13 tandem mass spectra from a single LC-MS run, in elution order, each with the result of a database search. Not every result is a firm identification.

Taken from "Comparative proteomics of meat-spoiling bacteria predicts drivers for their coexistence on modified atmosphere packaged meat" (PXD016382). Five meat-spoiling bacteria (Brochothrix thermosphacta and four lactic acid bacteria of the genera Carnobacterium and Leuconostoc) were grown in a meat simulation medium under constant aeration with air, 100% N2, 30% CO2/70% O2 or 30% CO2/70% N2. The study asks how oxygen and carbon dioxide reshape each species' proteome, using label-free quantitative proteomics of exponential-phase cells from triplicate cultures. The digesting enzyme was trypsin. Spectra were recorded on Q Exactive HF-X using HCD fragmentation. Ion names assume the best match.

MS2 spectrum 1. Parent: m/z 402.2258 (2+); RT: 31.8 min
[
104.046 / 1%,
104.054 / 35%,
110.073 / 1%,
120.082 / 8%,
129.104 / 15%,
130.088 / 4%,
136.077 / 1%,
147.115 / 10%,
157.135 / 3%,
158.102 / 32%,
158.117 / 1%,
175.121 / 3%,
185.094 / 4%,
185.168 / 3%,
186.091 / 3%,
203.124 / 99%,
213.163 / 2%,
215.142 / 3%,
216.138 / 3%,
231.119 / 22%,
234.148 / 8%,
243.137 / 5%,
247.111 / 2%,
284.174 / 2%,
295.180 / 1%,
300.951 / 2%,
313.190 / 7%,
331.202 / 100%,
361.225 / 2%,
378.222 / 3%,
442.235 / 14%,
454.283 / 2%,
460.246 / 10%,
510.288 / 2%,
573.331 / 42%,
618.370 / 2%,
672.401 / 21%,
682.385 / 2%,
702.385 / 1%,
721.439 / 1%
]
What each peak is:
- 147.115: y1 +K
- 234.148: y2 +S
- 331.202: y3 +P
- 460.246: y4 +E
- 573.331: y5 +I
- 672.401: y6 +V
- 231.119: b2 +MV
- 129.104: y1-H2O
- 130.088: y1-NH3
- 216.138: y2-H2O
- 313.190: y3-H2O
- 442.235: y4-H2O
- 203.124: a2
- 185.094: int. PS
- 185.168: int. VI-CO
- 213.163: int. VI
- 215.142: int. IE-CO
- 243.137: int. IE
- 104.054: imm M
Suggested sequence: MVIEPSK
Conf.: 0.99
Other candidates: none close
Precursor error: +13.9 ppm | Order taken from the database: none

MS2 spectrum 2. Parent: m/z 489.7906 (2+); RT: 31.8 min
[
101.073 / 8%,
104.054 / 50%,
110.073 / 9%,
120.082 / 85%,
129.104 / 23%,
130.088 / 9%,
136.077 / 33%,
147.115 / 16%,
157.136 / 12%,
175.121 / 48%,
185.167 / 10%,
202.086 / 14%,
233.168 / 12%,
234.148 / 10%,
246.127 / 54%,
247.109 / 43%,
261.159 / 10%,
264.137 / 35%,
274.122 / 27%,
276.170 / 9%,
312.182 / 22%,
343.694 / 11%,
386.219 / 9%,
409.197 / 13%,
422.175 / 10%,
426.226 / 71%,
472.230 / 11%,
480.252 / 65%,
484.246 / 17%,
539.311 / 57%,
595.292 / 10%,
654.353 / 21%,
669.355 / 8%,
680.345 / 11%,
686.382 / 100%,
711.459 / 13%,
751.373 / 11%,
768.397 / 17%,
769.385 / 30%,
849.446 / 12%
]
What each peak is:
- 147.115: y1 +K
- 129.104: y1-H2O
- 130.088: y1-NH3
- 136.077: imm Y
Suggested sequence: ANKYEIIK
Conf.: 0.60
Other candidates: none close

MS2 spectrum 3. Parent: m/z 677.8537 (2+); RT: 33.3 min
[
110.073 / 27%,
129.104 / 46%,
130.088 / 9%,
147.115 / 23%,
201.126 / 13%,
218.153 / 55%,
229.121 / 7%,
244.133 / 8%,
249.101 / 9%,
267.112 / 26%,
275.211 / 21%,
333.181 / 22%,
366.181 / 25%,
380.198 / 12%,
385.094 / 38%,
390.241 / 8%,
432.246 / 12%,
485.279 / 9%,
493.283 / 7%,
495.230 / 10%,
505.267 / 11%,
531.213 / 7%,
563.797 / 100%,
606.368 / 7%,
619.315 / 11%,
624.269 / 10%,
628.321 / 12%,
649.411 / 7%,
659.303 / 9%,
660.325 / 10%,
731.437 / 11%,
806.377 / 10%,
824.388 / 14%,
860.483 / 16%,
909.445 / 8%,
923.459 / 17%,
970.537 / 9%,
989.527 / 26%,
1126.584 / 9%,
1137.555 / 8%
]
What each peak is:
- 147.115: y1 +K
- 218.153: y2 +A
- 333.181: y3 +D
- 432.246: y4 +V
- 731.437: y7 +SLV
- 860.483: y8 +E
- 989.527: y9 +E
- 1126.584: y10 +H
- 563.797: y10^2
- 628.321: y11^2 +E
- 229.121: b2 +VE
- 366.181: b3 +H
- 495.230: b4 +E
- 624.269: b5 +E
- 824.388: b7 +SL
- 923.459: b8 +V
- 1137.555: b10 +VD
- 129.104: y1-H2O
- 130.088: y1-NH3
- 619.315: y11-H2O^2
- 806.377: b7-H2O
- 201.126: a2
- 249.101: int. EH-H2O
- 267.112: int. EH
- 110.073: imm H
Suggested sequence: VEHEESLVVDAK
Conf.: 0.99
Other candidates: none close
Precursor error: +11.2 ppm | Protein: DNA gyrase subunit A (gyrA, A0A9Q3SYB2) | Residues: 808-819 | Order taken from the database: S6-L7

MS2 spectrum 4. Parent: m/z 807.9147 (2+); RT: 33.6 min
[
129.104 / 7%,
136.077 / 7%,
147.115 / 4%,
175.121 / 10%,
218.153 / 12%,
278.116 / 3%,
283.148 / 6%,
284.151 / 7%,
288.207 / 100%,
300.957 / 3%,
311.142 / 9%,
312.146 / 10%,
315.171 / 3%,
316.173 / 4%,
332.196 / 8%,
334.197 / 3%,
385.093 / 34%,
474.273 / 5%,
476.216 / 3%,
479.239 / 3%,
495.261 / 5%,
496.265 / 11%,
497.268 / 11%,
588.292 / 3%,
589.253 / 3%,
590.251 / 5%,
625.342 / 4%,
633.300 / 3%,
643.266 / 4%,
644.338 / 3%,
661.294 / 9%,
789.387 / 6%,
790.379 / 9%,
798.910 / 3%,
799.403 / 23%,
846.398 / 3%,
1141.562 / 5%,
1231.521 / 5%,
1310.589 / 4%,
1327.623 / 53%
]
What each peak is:
- 175.121: y1 +R
- 288.207: y2 +I
- 474.273: y4 +AD
- 799.403: b7
- 1141.562: b10 +VNE
- 1327.623: b12 +AD
- 1310.589: b12-NH3
- 798.910: prec-H2O^2
Suggested sequence: RVMSNPNVNEADIR
Conf.: 0.90
Other candidates: none close
Precursor error: +12.7 ppm | Protein: Ribonuclease J (rnj, A0A9Q3SU87) | Residues: 519-532 | Order taken from the database: R1-N7, V8-E10, A11-D12

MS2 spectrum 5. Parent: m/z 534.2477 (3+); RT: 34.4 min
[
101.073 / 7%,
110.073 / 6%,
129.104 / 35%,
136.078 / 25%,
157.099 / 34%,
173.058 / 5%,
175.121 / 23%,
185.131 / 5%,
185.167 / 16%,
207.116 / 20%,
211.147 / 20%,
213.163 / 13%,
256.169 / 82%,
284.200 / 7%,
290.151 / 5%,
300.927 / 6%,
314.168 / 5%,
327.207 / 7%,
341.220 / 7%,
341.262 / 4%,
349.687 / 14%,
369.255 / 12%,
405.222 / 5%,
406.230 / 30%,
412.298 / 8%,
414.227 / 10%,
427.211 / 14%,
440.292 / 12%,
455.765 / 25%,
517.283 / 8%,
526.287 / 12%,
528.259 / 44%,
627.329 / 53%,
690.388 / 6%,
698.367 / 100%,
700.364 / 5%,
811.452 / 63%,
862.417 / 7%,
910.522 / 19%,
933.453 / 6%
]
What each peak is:
- 862.417: y7
- 933.453: y8 +A
- 207.116: a2
- 110.073: imm H
- 136.078: imm Y
Suggested sequence: AYSSQMASFQDHTK
Conf.: 0.60
Other candidates: none close

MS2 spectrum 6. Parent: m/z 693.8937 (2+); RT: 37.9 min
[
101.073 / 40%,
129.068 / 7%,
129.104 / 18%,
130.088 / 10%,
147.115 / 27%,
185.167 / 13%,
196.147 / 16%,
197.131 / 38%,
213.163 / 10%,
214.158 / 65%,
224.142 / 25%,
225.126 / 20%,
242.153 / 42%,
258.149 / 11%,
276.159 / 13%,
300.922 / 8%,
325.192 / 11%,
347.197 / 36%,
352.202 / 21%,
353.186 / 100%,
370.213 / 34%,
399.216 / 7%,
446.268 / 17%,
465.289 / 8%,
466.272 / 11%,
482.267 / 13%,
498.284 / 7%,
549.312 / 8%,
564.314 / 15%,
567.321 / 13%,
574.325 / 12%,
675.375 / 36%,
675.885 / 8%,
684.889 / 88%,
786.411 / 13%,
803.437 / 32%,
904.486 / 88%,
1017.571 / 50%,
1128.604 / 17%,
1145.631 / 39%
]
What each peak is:
- 147.115: y1 +K
- 276.159: y2 +E
- 347.197: y3 +A
- 446.268: y4 +V
- 574.325: y5 +Q
- 675.375: y6 +T
- 803.437: y7 +Q
- 904.486: y8 +T
- 1017.571: y9 +L
- 1145.631: y10 +Q
- 242.153: b2 +QL
- 370.213: b3 +Q
- 129.104: y1-H2O
- 130.088: y1-NH3
- 258.149: y2-H2O
- 786.411: y7-NH3
- 1128.604: y10-NH3
- 564.314: y10-H2O^2
- 224.142: b2-H2O
- 225.126: b2-NH3
- 352.202: b3-H2O
- 353.186: b3-NH3
- 465.289: b4-H2O
- 466.272: b4-NH3
- 567.321: b5-NH3
- 101.073: a1
- 214.158: a2
- 684.889: prec-H2O^2
Suggested sequence: QLQLTQTQVAEK
Conf.: 0.99
Other candidates: none close
Precursor error: +15.4 ppm | Order taken from the database: Q1-L2

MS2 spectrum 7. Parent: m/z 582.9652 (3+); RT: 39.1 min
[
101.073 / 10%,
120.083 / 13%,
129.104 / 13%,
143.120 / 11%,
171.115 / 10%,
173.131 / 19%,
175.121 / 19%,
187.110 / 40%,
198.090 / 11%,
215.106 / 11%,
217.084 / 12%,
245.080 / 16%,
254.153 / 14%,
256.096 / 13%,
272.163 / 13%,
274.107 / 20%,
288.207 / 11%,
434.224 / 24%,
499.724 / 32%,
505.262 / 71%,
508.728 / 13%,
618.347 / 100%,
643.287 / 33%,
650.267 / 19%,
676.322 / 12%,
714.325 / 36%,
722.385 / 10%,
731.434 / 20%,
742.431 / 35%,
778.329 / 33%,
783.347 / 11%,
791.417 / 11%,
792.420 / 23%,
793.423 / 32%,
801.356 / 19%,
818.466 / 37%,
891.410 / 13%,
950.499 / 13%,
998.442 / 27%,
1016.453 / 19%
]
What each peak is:
- 175.121: y1 +R
- 434.224: y3 +MQ
- 505.262: y4 +A
- 618.347: y5 +L
- 731.434: y6 +I
- 818.466: y7 +S
- 643.287: b5
- 714.325: b6 +A
- 801.356: b7 +S
- 1016.453: b9 +QS
- 508.728: b9^2
- 783.347: b7-H2O
- 998.442: b9-H2O
- 499.724: b9-H2O^2
- 217.084: int. ED-CO
- 245.080: int. ED
- 256.096: int. DAS-H2O
- 274.107: int. DAS
- 101.073: imm Q
Suggested sequence: RNQEDASQSILAMQR
Conf.: 0.99
Other candidates: none close
Precursor error: +14.8 ppm | Order taken from the database: R1-D5, M13-Q14

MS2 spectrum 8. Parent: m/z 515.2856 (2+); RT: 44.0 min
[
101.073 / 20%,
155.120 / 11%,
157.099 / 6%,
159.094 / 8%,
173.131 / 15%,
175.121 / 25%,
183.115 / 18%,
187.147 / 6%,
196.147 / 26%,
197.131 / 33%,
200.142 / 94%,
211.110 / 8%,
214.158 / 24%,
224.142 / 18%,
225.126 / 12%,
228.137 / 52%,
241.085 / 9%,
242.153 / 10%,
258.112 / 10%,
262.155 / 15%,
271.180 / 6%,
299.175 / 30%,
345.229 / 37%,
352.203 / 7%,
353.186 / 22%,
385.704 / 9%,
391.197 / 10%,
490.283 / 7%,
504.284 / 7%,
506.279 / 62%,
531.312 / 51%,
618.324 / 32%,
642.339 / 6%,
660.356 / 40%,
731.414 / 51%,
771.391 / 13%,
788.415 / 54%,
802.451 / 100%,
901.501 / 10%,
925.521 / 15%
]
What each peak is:
- 175.121: y1 +R
- 345.229: y3 +GL
- 531.312: y4 +W
- 660.356: y5 +E
- 788.415: y6 +Q
- 901.501: y7 +L
- 242.153: b2 +QL
- 271.180: y2-NH3
- 642.339: y5-H2O
- 771.391: y6-NH3
- 385.704: y6-H2O^2
- 224.142: b2-H2O
- 225.126: b2-NH3
- 352.203: b3-H2O
- 353.186: b3-NH3
- 101.073: a1
- 214.158: a2
- 506.279: prec-H2O^2
- 258.112: int. QE
- 159.094: imm W
Suggested sequence: QLQEWGLR
Conf.: 0.50
Other candidates: QLQEWGIR, 0.50
Probably co-isolated: NLALNIESR, 2+, precursor 515.30. Ions: b2 228.137, y2 262.155, b3 299.175, y3 391.197, y4 504.284, y5 618.324, y6 731.414, y7 802.451

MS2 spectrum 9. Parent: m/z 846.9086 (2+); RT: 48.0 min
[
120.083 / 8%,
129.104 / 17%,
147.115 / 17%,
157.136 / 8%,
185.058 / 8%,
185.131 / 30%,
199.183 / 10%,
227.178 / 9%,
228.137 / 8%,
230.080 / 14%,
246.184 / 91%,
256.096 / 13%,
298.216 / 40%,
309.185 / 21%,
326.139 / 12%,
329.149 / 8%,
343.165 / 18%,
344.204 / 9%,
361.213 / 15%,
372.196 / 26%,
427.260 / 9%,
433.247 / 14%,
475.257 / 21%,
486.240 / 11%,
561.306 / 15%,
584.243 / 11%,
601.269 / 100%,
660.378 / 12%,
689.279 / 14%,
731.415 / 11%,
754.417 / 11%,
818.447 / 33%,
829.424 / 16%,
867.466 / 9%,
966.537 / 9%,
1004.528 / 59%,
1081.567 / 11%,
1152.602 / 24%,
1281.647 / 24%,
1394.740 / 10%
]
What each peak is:
- 147.115: y1 +K
- 433.247: y4 +SAQ
- 561.306: y5 +Q
- 660.378: y6 +V
- 731.415: y7 +A
- 818.447: y8 +S
- 1004.528: y9 +W
- 689.279: b7
- 129.104: y1-H2O
- 185.058: b2-H2O
- 256.096: b3-H2O
- 329.149: int. DNV
Suggested sequence: DSASDNVWSAVQSAQK
Conf.: 0.90
Other candidates: none close
Precursor error: +16.3 ppm | Order taken from the database: D1-V7, S13-Q15
Probably co-isolated: LALLEADVNYDTVKK, 2+, precursor 846.48. Ions: b2 185.131, b3 298.216, y7 867.466, y8 966.537, y9 1081.567, y10 1152.602, y11 1281.647, y12 1394.740

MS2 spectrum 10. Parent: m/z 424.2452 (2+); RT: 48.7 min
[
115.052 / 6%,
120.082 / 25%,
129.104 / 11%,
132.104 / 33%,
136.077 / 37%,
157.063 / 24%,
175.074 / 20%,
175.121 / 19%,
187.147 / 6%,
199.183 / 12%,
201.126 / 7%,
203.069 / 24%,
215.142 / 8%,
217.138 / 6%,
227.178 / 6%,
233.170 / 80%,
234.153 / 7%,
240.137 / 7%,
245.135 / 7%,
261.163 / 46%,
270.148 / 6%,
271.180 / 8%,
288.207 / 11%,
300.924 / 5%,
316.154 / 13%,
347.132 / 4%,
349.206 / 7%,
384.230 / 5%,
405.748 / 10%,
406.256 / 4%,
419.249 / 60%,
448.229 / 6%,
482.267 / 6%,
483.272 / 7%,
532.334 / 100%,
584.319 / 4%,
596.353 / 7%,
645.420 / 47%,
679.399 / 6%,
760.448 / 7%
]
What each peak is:
- 175.121: y1 +R
- 288.207: y2 +L
- 419.249: y3 +M
- 532.334: y4 +L
- 645.420: y5 +I
- 760.448: y6 +D
- 203.069: b2 +SD
- 316.154: b3 +I
- 271.180: y2-NH3
- 175.074: a2
- 199.183: int. IL-CO
- 217.138: int. LM-CO
- 227.178: int. IL
- 245.135: int. LM
Suggested sequence: SDILMLR
Conf.: 0.99
Other candidates: none close
Precursor error: +14.8 ppm | Order taken from the database: none

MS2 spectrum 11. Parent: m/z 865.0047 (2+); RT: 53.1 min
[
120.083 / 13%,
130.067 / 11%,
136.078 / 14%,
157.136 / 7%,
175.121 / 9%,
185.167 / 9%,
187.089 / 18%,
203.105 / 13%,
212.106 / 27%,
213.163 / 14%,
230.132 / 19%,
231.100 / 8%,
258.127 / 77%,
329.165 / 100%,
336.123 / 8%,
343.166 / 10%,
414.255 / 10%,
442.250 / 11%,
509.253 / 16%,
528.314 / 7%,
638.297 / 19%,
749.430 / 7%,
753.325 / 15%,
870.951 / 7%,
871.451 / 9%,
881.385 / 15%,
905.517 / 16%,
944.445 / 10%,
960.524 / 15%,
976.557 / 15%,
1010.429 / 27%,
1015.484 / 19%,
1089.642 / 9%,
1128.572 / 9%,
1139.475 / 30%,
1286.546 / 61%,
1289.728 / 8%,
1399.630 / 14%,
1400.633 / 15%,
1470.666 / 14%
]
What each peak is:
- 960.524: y8
- 213.163: b2 +VI
- 185.167: a2
- 120.083: imm F
Suggested sequence: VIISDIKPFNVENLK
Conf.: 0.60
Other candidates: none close

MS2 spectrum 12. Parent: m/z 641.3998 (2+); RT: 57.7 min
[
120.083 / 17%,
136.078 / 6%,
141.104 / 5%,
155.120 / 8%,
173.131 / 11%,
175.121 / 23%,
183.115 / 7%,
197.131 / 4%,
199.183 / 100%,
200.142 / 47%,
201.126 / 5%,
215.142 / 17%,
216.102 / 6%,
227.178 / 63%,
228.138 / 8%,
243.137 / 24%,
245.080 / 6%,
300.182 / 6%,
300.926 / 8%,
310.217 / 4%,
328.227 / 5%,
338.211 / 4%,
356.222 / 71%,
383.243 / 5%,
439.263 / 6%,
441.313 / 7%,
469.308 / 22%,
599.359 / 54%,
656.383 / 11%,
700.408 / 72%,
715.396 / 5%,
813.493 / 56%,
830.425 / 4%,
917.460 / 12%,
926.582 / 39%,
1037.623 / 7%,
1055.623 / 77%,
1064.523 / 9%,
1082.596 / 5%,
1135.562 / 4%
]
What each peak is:
- 175.121: y1 +R
- 599.359: y5
- 300.182: y5^2
- 700.408: y6 +T
- 813.493: y7 +I
- 926.582: y8 +L
- 1055.623: y9 +E
- 227.178: b2 +II
- 356.222: b3 +E
- 469.308: b4 +L
- 338.211: b3-H2O
- 199.183: a2
- 328.227: a3
- 441.313: a4
- 197.131: int. IT-H2O
- 215.142: int. IT
- 243.137: int. IE
- 310.217: int. PIV
Suggested sequence: IIELITPIVDR
Conf.: 0.99
Other candidates: none close
Precursor error: +11.4 ppm | Order taken from the database: P7-D10
Probably co-isolated: NIEDVTNAFSDFANHVK, 3+, precursor 640.98. Ions: b2 228.138, y3 383.243, y6 715.396, y7 830.425, y8 917.460, y9 1064.523, y10 1135.562

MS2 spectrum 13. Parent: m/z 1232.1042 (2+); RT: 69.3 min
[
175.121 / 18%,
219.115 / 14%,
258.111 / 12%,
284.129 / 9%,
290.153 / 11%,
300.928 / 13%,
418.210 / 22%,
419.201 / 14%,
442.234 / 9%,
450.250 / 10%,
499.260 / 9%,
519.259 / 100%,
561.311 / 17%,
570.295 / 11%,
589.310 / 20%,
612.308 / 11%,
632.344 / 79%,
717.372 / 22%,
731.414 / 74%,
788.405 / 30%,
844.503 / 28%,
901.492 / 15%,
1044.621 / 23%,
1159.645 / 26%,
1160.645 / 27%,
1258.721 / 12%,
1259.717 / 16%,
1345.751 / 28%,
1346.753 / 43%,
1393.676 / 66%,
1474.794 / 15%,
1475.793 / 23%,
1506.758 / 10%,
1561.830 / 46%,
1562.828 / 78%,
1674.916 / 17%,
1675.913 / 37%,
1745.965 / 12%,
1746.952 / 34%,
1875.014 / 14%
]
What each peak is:
- 175.121: y1 +R
- 450.250: y3 +FQ
- 1393.676: y12
- 1506.758: y13 +L
Suggested sequence: VMDPGETNLLPGMLMDIADFQR
Conf.: 0.60
Other candidates: none close